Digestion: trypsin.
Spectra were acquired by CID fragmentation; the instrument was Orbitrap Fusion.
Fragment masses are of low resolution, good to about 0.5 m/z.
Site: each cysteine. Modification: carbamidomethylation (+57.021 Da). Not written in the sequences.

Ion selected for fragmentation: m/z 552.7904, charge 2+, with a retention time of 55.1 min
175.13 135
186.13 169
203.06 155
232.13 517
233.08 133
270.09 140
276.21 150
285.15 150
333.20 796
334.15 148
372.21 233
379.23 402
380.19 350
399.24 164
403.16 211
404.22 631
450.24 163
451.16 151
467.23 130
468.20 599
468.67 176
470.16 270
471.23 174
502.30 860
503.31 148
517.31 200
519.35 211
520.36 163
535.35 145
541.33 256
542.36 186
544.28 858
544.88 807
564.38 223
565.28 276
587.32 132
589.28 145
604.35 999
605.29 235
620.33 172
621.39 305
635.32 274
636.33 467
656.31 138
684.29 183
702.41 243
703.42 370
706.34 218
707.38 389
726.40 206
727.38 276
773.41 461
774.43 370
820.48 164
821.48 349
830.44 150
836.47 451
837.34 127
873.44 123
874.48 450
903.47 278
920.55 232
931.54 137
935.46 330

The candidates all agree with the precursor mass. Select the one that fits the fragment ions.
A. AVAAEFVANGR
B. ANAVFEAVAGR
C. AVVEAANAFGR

Candidate C.

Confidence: very high, 99%
Ions assigned:
* 468.20 = y9^2+
* 232.13 = y2
* 379.23 = y3
* 635.32 = y6
* 470.16 = b5
* 541.33 = b6
* 564.38 = y5
* 706.34 = y7
* 726.40 = b8
* 517.31 = y10^2+
* 399.24 = b4
* 450.24 = y4
* 270.09 = b3
* 175.13 = y1
* 873.44 = b9